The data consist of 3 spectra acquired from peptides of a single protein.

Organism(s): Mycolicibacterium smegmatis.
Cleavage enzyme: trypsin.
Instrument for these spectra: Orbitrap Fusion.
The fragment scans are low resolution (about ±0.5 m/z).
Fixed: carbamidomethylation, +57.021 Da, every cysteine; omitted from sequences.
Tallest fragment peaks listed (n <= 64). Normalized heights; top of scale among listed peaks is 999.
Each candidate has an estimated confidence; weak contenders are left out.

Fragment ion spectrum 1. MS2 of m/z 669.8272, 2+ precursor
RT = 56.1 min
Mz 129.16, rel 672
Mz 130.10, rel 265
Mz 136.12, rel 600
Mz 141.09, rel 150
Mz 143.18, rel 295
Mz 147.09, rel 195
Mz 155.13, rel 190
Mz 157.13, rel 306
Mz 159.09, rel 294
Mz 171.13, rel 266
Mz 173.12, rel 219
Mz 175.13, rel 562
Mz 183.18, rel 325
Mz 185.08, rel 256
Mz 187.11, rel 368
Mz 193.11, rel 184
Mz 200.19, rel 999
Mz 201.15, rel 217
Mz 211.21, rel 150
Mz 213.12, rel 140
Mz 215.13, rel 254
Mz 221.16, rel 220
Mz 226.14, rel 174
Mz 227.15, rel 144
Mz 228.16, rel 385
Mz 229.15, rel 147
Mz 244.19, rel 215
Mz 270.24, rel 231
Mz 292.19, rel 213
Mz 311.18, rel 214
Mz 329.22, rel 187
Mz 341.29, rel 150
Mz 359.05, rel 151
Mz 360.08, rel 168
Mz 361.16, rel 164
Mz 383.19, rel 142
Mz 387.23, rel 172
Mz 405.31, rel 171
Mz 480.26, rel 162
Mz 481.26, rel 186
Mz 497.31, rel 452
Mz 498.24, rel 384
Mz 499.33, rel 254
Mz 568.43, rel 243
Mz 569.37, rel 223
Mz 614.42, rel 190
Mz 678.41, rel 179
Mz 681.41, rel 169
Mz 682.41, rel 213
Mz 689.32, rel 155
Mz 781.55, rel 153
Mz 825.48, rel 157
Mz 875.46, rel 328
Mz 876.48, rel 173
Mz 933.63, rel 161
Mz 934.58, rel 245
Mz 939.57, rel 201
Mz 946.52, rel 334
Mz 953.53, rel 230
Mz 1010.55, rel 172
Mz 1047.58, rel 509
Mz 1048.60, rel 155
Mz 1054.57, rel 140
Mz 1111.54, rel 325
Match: NLTANFDQLM[+15.9949]R (secure)
Assignments:
y(1)-18: 157.13
y(1): 175.13
a(2): 200.19
b(2)-17: 211.21
b(2): 228.16
b(3)-18: 311.18
b(3): 329.22
b(4)-17: 383.19
y(5): 678.41
y(6): 825.48
y(7): 939.57
y(8): 1010.55
y(9): 1111.54

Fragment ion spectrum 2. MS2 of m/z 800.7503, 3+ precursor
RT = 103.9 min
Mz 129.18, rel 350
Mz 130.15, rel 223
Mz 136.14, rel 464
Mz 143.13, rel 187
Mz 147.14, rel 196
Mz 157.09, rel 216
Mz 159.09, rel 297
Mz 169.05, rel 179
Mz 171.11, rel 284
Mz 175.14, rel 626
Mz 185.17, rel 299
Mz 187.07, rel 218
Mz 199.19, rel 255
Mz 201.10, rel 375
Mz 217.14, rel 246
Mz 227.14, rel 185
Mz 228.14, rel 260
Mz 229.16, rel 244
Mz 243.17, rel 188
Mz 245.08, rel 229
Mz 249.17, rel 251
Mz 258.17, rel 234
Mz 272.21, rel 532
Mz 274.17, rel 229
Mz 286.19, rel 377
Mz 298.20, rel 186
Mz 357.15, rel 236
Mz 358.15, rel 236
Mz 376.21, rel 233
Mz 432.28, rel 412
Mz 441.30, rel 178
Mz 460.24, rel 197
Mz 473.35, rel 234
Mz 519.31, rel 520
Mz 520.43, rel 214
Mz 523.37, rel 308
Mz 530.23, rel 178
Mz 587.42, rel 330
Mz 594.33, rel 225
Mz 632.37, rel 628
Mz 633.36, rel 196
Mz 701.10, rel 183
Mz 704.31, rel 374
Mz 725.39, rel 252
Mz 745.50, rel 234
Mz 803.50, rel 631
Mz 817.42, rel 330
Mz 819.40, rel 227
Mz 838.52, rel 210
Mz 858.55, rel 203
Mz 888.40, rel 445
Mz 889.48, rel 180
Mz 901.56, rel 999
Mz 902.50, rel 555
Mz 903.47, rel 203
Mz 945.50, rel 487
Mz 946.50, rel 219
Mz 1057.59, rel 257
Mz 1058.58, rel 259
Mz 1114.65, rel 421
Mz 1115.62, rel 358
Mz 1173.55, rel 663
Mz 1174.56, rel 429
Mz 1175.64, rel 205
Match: RTSDEDLAGLDLGGVVGIISGAER (secure)
Assignments:
a(1): 129.18
y(1)-18: 157.09
y(1): 175.14
b(2): 258.17
y(4): 432.28
b(4): 460.24
b(9)(2+): 473.35
y(5): 519.31
y(5) iso1: 520.43
b(11)(2+): 587.42
y(6): 632.37
y(6) iso1: 633.36
b(14)(2+): 701.10
b(6): 704.31
y(7): 745.50
b(7): 817.42
b(17)-18(2+): 819.40
b(8): 888.40
b(8) iso1: 889.48
y(9): 901.56
y(9) iso1: 902.50
b(9): 945.50
b(9) iso1: 946.50
y(11): 1057.59
b(10): 1058.58
y(12): 1114.65
y(12) iso1: 1115.62
b(11): 1173.55
b(11) iso1: 1174.56

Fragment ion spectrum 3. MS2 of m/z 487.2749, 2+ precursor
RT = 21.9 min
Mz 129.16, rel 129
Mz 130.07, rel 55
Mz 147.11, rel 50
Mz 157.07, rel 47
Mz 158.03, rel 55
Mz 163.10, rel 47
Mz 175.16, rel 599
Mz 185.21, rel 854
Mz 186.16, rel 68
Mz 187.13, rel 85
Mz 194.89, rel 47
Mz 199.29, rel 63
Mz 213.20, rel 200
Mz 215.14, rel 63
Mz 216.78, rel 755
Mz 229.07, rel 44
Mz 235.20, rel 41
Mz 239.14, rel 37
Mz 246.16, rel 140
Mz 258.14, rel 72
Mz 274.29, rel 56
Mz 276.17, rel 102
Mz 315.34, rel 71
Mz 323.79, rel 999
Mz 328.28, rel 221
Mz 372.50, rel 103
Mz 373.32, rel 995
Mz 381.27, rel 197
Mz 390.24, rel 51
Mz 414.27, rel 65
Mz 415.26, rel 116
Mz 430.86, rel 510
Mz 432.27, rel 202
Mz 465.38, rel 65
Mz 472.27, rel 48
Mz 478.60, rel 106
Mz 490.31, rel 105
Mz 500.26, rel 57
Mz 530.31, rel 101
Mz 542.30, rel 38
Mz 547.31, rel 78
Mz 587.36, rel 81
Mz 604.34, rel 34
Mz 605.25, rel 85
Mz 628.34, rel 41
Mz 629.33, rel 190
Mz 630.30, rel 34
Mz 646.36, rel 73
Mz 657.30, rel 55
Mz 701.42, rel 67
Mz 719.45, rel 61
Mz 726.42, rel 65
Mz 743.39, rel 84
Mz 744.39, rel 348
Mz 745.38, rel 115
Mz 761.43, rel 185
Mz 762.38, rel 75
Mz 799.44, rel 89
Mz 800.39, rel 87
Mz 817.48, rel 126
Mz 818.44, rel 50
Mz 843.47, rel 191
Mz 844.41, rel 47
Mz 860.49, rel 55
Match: IVDVDTRR (secure)
Assignments:
y(1)-17: 158.03
y(1): 175.16
a(2): 185.21
b(2): 213.20
y(4)(2+): 274.29
y(5)(2+): 323.79
b(3): 328.28
y(6)(2+): 381.27
y(3)-18: 414.27
y(3)-17: 415.26
y(7)(2+): 430.86
y(3): 432.27
precursor-18(2+): 478.60
y(4)-17: 530.31
b(5): 542.30
y(4): 547.31
y(5)-18: 628.34
y(5)-17: 629.33
y(5)-17 iso1: 630.30
y(5): 646.36
y(6)-18: 743.39
y(6)-17: 744.39
y(6)-17 iso1: 745.38
y(6): 761.43
y(6) iso1: 762.38
b(7): 799.44
y(7)-17: 843.47
y(7)-17 iso1: 844.41
y(7): 860.49

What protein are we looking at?
Acyl-CoA synthase (fadD28, Q2M5K3).

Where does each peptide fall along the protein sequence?
NLTANFDQLMR (180-190), RTSDEDLAGLDLGGVVGIISGAER (270-293), IVDVDTRR (377-384).

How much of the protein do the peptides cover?
The protein has 569 residues and they cover 43 of them (8%).